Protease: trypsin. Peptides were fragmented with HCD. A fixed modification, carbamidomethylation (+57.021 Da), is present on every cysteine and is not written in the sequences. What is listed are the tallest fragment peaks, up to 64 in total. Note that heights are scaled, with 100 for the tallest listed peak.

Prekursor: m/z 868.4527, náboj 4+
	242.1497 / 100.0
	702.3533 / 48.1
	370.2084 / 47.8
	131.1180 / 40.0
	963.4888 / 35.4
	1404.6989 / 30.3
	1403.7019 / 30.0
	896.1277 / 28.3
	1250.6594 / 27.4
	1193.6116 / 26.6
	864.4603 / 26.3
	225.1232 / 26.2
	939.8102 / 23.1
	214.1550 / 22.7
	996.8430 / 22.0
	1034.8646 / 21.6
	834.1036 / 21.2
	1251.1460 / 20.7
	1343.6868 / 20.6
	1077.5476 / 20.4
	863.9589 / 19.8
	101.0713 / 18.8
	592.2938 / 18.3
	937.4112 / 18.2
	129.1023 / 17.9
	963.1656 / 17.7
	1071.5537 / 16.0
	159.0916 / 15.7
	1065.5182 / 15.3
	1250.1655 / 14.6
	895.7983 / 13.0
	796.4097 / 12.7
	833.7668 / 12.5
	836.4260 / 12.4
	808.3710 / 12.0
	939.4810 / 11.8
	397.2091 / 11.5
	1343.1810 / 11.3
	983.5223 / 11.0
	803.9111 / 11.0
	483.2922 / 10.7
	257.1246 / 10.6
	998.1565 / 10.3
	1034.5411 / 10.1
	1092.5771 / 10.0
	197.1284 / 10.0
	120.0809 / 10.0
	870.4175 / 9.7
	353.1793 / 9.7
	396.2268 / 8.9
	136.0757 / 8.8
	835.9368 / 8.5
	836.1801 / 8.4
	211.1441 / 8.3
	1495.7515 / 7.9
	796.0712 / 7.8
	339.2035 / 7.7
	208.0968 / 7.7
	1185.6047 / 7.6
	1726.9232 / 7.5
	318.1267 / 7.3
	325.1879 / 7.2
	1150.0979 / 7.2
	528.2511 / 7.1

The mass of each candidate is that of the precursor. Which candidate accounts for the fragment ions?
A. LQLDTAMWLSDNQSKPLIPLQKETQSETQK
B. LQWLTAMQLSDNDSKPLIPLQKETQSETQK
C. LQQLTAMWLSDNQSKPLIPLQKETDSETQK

C, i.e. LQQLTAMWLSDNQSKPLIPLQKETDSETQK. b and y ions with a match: 2 for A, 8 for B and 23 for C.

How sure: firm, 99%
Assigned peaks: 101.0713 -> Q immonium; 129.1023 -> y1-H2O; 159.0916 -> W immonium; 211.1441 -> internal PL; 214.1550 -> a2; 225.1232 -> b2-NH3; 242.1497 -> b2; 257.1246 -> internal QQ; 318.1267 -> internal MW; 339.2035 -> internal PLQ; 353.1793 -> b3-NH3; 370.2084 -> b3; 483.2922 -> b4; 592.2938 -> y5; 702.3533 -> y12²⁺; 796.0712 -> y21³⁺; 796.4097 -> y21³⁺ isotope; 808.3710 -> y7; 833.7668 -> y22³⁺; 834.1036 -> y22³⁺ isotope; 863.9589 -> y15²⁺; 864.4603 -> y15²⁺ isotope; 895.7983 -> y23³⁺; 896.1277 -> y23³⁺ isotope; 937.4112 -> y8; 939.4810 -> y24³⁺; 939.8102 -> y24³⁺ isotope; 963.1656 -> y25³⁺; 996.8430 -> y26³⁺; 1034.5411 -> b18²⁺; 1065.5182 -> y9; 1092.5771 -> y19²⁺; 1150.0979 -> y20²⁺; 1193.6116 -> y21²⁺; 1250.1655 -> y22²⁺; 1250.6594 -> y22²⁺ isotope; 1343.1810 -> y23²⁺; 1343.6868 -> y23²⁺ isotope; 1403.7019 -> y12; 1404.6989 -> y12 isotope; 1726.9232 -> y15